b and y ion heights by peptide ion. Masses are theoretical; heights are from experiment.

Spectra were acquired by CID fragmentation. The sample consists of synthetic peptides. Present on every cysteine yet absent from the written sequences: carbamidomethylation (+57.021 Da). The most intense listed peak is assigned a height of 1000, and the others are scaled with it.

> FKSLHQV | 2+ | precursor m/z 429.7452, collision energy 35
-----
m=246.145 h=80 "y2"
m=276.171 h=330 "b2"
m=307.176 h=20 "b5^2"
m=356.211 h=140 "y6^2"
m=363.203 h=50 "b3"
m=371.206 h=570 "b6^2"
m=383.204 h=140 "y3"
m=476.287 h=40 "b4"
m=496.288 h=70 "y4"
m=583.320 h=1000 "y5"
m=613.346 h=250 "b5"
m=711.415 h=40 "y6"
m=741.404 h=20 "b6"
-----

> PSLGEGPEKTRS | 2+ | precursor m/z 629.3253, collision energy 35
-----
m=185.092 h=20 "b2"
m=262.151 h=30 "y2"
m=298.176 h=30 "b3"
m=355.198 h=30 "b4"
m=363.199 h=130 "y3"
m=387.709 h=100 "y7^2"
m=448.230 h=30 "b9^2"
m=452.230 h=30 "y8^2"
m=480.741 h=200 "y9^2"
m=484.240 h=200 "b5"
m=491.294 h=200 "y4"
m=537.283 h=820 "y10^2"
m=541.262 h=40 "b6"
m=576.804 h=500 "b11^2"
m=580.799 h=580 "y11^2"
m=620.336 h=350 "y5"
m=717.389 h=290 "y6"
m=767.357 h=80 "b8"
m=774.410 h=1000 "y7"
m=895.452 h=80 "b9"
m=903.453 h=180 "y8"
m=960.474 h=500 "y9"
m=996.500 h=20 "b10"
m=1073.559 h=110 "y10"
m=1152.601 h=10 "b11"
m=1160.591 h=80 "y11"
-----

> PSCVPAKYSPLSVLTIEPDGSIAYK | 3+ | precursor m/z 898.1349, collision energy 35
-----
m=310.176 h=20 "y2"
m=345.123 h=20 "b3"
m=381.213 h=20 "y3"
m=444.191 h=160 "b4"
m=494.297 h=50 "y4"
m=597.306 h=20 "y11^2"
m=600.808 h=20 "b11^2"
m=612.281 h=50 "b6"
m=638.351 h=30 "y6"
m=644.324 h=60 "b12^2"
m=653.848 h=20 "y12^2"
m=693.858 h=170 "b13^2"
m=703.382 h=10 "y13^2"
m=740.376 h=110 "b7"
m=746.898 h=10 "y14^2"
m=750.400 h=220 "b14^2"
m=753.378 h=40 "y7"
m=800.924 h=300 "b15^2"
m=803.440 h=30 "y15^2"
m=850.430 h=1000 "y8"
m=851.967 h=100 "y16^2"
m=857.466 h=210 "b16^2"
m=903.439 h=30 "b8"
m=921.987 h=350 "b17^2"
m=970.514 h=20 "b18^2"
m=977.014 h=20 "y18^2"
m=979.473 h=700 "y9"
m=990.471 h=40 "b9"
m=1028.027 h=20 "b19^2"
m=1041.062 h=20 "y19^2"
m=1056.538 h=60 "b20^2"
m=1076.580 h=20 "y20^2"
m=1087.524 h=20 "b10"
m=1092.557 h=310 "y10"
m=1100.054 h=50 "b21^2"
m=1125.107 h=80 "y21^2"
m=1156.596 h=50 "b22^2"
m=1174.641 h=100 "y22^2"
m=1192.114 h=40 "b23^2"
m=1193.605 h=320 "y11"
m=1200.608 h=50 "b11"
m=1254.656 h=20 "y23^2"
m=1273.646 h=80 "b24^2"
m=1287.640 h=30 "b12"
m=1306.689 h=90 "y12"
m=1386.709 h=60 "b13"
m=1499.793 h=20 "b14"
-----

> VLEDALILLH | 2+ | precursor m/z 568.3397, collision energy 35
-----
m=213.160 h=210 "b2"
m=269.161 h=70 "y2"
m=342.202 h=60 "b3"
m=382.245 h=330 "y3"
m=397.742 h=20 "y7^2"
m=457.229 h=60 "b4"
m=462.263 h=30 "y8^2"
m=495.329 h=380 "y4"
m=518.805 h=100 "y9^2"
m=528.266 h=150 "b5"
m=608.413 h=280 "y5"
m=641.350 h=210 "b6"
m=679.450 h=110 "y6"
m=754.435 h=220 "b7"
m=794.477 h=360 "y7"
m=867.519 h=100 "b8"
m=923.520 h=1000 "y8"
m=980.603 h=60 "b9"
m=1036.604 h=40 "y9"
-----

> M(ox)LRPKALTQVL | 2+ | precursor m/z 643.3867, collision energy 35
-----
m=231.170 h=10 "y2"
m=261.127 h=20 "b2"
m=357.210 h=20 "b6^2"
m=359.229 h=20 "y3"
m=417.228 h=150 "b3"
m=460.277 h=30 "y4"
m=464.276 h=40 "b8^2"
m=513.327 h=100 "y9^2"
m=514.281 h=90 "b4"
m=528.305 h=180 "b9^2"
m=569.869 h=310 "y10^2"
m=573.361 h=20 "y5"
m=577.839 h=1000 "b10^2"
m=713.413 h=60 "b6"
m=826.497 h=140 "b7"
m=869.545 h=30 "y8"
m=927.544 h=50 "b8"
m=1025.647 h=40 "y9"
m=1055.603 h=20 "b9"
-----

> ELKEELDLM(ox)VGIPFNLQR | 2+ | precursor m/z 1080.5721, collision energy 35
-----
m=500.271 h=10 "b4"
m=530.305 h=30 "y4"
m=629.314 h=10 "b5"
m=677.373 h=10 "y5"
m=742.398 h=20 "b6"
m=774.426 h=1000 "y6"
m=857.425 h=70 "b7"
m=887.510 h=70 "y7"
m=944.531 h=290 "y8"
m=959.509 h=60 "y16^2"
m=970.509 h=40 "b8"
m=1016.051 h=60 "y17^2"
m=1043.600 h=120 "y9"
m=1117.545 h=30 "b9"
m=1190.635 h=100 "y10"
m=1216.613 h=80 "b10"
m=1273.634 h=30 "b11"
m=1303.719 h=190 "y11"
m=1386.719 h=370 "b12"
m=1418.746 h=90 "y12"
m=1531.830 h=40 "y13"
m=1630.840 h=10 "b14"
m=1660.873 h=30 "y14"
m=1789.915 h=30 "y15"
m=1857.967 h=10 "b16"
m=1986.025 h=20 "b17"
-----

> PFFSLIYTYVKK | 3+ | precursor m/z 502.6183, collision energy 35
-----
m=147.113 h=10 "y1"
m=245.128 h=130 "b2"
m=269.173 h=20 "y4^2"
m=275.208 h=30 "y2"
m=319.697 h=100 "y5^2"
m=374.276 h=110 "y3"
m=392.197 h=140 "b3"
m=401.229 h=400 "y6^2"
m=457.771 h=70 "y7^2"
m=479.229 h=70 "b4"
m=514.313 h=30 "y8^2"
m=537.340 h=230 "y4"
m=557.829 h=70 "y9^2"
m=592.313 h=310 "b5"
m=631.363 h=1000 "y10^2"
m=638.387 h=400 "y5"
m=680.371 h=10 "b11^2"
m=705.397 h=980 "b6"
m=801.451 h=390 "y6"
m=868.460 h=60 "b7"
m=914.535 h=40 "y7"
m=969.508 h=20 "b8"
m=1114.651 h=10 "y9"
-----

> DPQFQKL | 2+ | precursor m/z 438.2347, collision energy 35
-----
m=132.102 h=110 "y1"
m=213.087 h=170 "b2"
m=260.197 h=560 "y2"
m=332.195 h=370 "y5^2"
m=341.146 h=200 "b3"
m=372.687 h=400 "b6^2"
m=380.721 h=1000 "y6^2"
m=388.255 h=300 "y3"
m=488.214 h=330 "b4"
m=535.324 h=850 "y4"
m=616.273 h=680 "b5"
m=663.382 h=320 "y5"
m=744.367 h=510 "b6"
-----

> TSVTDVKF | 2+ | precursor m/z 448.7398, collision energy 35
-----
m=166.086 h=240 "y1"
m=189.087 h=350 "b2"
m=288.155 h=80 "b3"
m=294.181 h=170 "y2"
m=354.700 h=160 "y6^2"
m=366.200 h=60 "b7^2"
m=389.203 h=100 "b4"
m=393.250 h=420 "y3"
m=398.216 h=10 "y7^2"
m=504.230 h=210 "b5"
m=508.277 h=210 "y4"
m=603.298 h=210 "b6"
m=609.324 h=930 "y5"
m=708.393 h=1000 "y6"
m=731.393 h=260 "b7"
m=795.425 h=70 "y7"
-----

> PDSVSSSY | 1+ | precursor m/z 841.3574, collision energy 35
-----
m=269.113 h=80 "y2"
m=300.119 h=420 "b3"
m=356.145 h=40 "y3"
m=399.187 h=660 "b4"
m=443.177 h=120 "y4"
m=486.219 h=600 "b5"
m=542.246 h=160 "y5"
m=573.251 h=460 "b6"
m=629.278 h=180 "y6"
m=660.284 h=1000 "b7"
m=744.305 h=40 "y7"
-----

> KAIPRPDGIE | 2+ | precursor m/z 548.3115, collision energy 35
-----
m=200.139 h=40 "b2"
m=313.223 h=170 "b3"
m=318.166 h=20 "y3"
m=389.732 h=170 "b7^2"
m=392.203 h=20 "y7^2"
m=410.276 h=20 "b4"
m=418.243 h=40 "b8^2"
m=448.745 h=40 "y8^2"
m=474.785 h=240 "b9^2"
m=484.264 h=50 "y9^2"
m=530.246 h=160 "y5"
m=566.377 h=50 "b5"
m=686.347 h=20 "y6"
m=778.457 h=90 "b7"
m=783.400 h=1000 "y7"
m=835.478 h=20 "b8"
m=896.484 h=230 "y8"
m=948.562 h=80 "b9"
m=967.521 h=380 "y9"
-----